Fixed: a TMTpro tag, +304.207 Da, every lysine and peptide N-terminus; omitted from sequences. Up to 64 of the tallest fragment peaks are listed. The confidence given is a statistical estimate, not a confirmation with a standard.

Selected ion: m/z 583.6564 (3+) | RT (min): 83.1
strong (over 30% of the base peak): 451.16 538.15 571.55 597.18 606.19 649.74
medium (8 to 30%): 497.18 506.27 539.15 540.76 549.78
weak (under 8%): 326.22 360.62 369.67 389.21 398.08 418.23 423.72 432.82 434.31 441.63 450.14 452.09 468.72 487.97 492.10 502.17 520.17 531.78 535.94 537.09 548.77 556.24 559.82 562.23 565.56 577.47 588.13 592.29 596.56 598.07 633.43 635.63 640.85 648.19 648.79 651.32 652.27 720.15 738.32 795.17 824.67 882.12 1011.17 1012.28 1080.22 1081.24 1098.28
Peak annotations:
mz,ion
451.16,y1 +K
538.15,y2 +S
651.32,y3 +L
326.22,y3++
738.32,y4 +S
369.67,y4++
418.23,b1 +L
795.17,b4 +TEM[+15.9949]
506.27,b6++ +SE
1098.28,b7 +S
549.78,b7++
606.19,b8++ +L
649.74,b9++ +S
497.18,b6-H2O++
540.76,b7-H2O++
597.18,b8-H2O++
640.85,b9-H2O++
452.09,y1 M+1
539.15,y2 M+1
652.27,y3 M+1
Best candidate: LTEM[+15.9949]SESLSK
Estimated confidence: 0.99
Mods: oxidation on M4 | Elemental formula: C62[13C]14H131N13[15N]4O26S | Calculated mass: 1747.9523 Da | Precursor mass error: -2.8 ppm | Matched intensity: 81% | Protein match: Gp3.3 (3.3, B6V2N6) | Observed mass: 1747.947 Da | Residues whose order the peaks leave open: T2-M4, S5-E6

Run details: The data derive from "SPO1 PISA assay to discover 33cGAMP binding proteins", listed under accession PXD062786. Organism: Bacillus phage SPO1. Recorded for this sample: material: phage-infected cell lysate; extract: soluble protein after heat treatment (PISA); multiplexed conditions: buffer control, 3′3′-cGAMP 200 µM, 3′3′-cGG 200 µM; heat gradient 48–58 °C. Proteolysis was carried out with trypsin. Acquisition: CID on Orbitrap Eclipse. MS2 resolution: low (0.5 m/z tolerance).